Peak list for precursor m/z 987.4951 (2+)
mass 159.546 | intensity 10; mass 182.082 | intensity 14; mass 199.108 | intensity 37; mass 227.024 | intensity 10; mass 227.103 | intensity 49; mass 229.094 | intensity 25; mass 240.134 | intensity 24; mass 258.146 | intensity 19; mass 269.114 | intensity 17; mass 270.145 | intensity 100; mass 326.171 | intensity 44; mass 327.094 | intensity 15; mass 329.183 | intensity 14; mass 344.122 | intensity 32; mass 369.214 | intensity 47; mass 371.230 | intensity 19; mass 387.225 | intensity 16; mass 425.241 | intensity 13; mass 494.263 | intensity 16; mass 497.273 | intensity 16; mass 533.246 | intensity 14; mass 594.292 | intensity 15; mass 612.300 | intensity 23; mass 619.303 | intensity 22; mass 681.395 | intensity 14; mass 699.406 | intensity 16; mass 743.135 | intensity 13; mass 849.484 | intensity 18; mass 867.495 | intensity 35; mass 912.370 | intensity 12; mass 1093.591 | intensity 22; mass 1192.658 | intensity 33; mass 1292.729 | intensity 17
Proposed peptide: EKIKAEPAPEVVNNDASY
How sure: strong
Close rivals: n/a
Modified residues: none
Cleavages seen: 8 of 17
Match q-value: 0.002
Protein match: Lysozyme-like protein 1 (lys-1, O62415)
Protein positions: 42-59
Precursor neutral mass: 1972.976 Da
Fragment annotation:
y1 +Y	182.082
y2 +S	269.114
b2 +EK	258.146
b3 +I	371.230
b6 +KAE	699.406
b8 +PA	867.495
b10 +PE	1093.591
b11 +V	1192.658
b2-H2O	240.134
b6-H2O	681.395
b8-H2O	849.484
int. PEV	326.171
int. KAE	329.183
int. NND	344.122
int. PEVV	425.241
int. PAPEV	494.263

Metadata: The sample was taken from Caenorhabditis elegans. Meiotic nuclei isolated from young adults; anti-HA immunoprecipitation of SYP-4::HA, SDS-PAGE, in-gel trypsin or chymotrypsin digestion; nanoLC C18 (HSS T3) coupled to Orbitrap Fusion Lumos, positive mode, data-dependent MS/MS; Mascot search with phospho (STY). The sample: strain: syp-4::ha(ie29); gfp::cosa-1(meIs8); genotype: HA-tagged SYP-4, GFP-tagged COSA-1; material: meiotic nuclei from germline; time: young adult (48 hours after L1); medium: peptone-enriched nematode growth medium with E. coli OP50; treatment: bait: anti-HA antibody (SYP-4::HA); extract: anti-HA immunoprecipitation, in-gel digestion. Proteins were subjected to digestion with chymotrypsin.